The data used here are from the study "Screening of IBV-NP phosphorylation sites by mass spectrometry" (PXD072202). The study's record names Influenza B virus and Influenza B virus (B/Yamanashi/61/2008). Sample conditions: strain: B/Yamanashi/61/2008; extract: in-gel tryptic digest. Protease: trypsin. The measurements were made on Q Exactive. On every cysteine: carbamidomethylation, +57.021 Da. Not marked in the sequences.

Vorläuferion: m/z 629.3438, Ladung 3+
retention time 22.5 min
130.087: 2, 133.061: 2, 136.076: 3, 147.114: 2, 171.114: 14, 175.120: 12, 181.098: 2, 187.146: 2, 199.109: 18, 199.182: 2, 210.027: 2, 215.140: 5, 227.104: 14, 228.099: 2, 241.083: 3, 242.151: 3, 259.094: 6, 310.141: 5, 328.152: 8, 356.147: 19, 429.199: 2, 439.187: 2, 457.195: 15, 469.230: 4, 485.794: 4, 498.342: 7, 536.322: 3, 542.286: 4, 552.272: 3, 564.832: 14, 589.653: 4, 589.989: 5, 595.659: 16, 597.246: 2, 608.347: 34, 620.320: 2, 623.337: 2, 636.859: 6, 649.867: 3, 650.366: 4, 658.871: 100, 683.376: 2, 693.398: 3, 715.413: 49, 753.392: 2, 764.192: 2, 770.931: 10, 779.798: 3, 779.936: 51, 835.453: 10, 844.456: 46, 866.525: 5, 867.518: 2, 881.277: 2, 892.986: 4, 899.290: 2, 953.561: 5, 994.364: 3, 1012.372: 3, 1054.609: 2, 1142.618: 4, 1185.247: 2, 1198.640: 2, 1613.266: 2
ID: TPEEITSGTSGTARPIIR (prob. 0.75); else TPEEITSGTGGTTRPIIR (prob. 0.10)
Another sequence also explains some of the peaks.
Identified fragments under the best match: 171.114: a2, 175.120: y1, 181.098: b2-H2O, 187.146: int(IT-CO), 199.109: b2, 215.140: int(IT), 227.104: int(PE), 241.083: int(EE-H2O), 259.094: int(EE), 310.141: b3-H2O, 328.152: b3, 356.147: int(PEE), 429.199: a4, 439.187: b4-H2O, 457.195: b4, 469.230: int(PEEI), 485.794: y9^2+, 498.342: y4, 536.322: y10^2+, 552.272: b5-H2O, 564.832: y11^2+, 595.659: y17^3+, 608.347: y12^2+, 623.337: precursor-H2O^3+, 649.867: y13-H2O^2+, 650.366: y13-H2O^2+ 13C, 658.871: y13^2+, 715.413: y14^2+, 770.931: y15-H2O^2+, 779.936: y15^2+, 835.453: y16-H2O^2+, 844.456: y16^2+, 866.525: y8-NH3, 892.986: y17^2+, 953.561: y9-NH3, 1054.609: y10-NH3